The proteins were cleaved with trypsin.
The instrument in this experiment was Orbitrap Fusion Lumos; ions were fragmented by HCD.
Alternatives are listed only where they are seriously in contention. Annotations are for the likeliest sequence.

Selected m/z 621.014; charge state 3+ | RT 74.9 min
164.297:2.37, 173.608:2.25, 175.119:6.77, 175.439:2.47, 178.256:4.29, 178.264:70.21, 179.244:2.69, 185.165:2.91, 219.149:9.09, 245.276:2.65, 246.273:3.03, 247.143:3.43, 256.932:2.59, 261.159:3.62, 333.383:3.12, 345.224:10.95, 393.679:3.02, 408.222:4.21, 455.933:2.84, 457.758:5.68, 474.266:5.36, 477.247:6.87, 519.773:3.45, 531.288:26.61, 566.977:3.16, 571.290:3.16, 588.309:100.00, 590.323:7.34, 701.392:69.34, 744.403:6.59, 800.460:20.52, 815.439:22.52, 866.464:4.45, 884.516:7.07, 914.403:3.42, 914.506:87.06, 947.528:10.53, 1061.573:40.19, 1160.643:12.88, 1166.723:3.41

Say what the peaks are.
175.119 [y1]; 345.224 [y3]; 474.266 [y4]; 531.288 [y5]; 588.309 [y6]; 701.392 [y7]; 800.460 [y8]; 947.528 [y9]; 590.323 [b7]; 744.403 [b9]; 815.439 [b10]; 914.506 [b11]; 1061.573 [b12]; 1160.643 [b13]; 219.149 [VF-CO internal]; 247.143 [VF internal]; 477.247 [PGPPGA internal]

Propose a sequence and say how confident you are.
1. LPGPPGAPGAVFVLGGEGLR	confident, 99%

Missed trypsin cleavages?
Count: 0.

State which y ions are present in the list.
y1, y3, y4, y5, y6, y7, y8 and y9.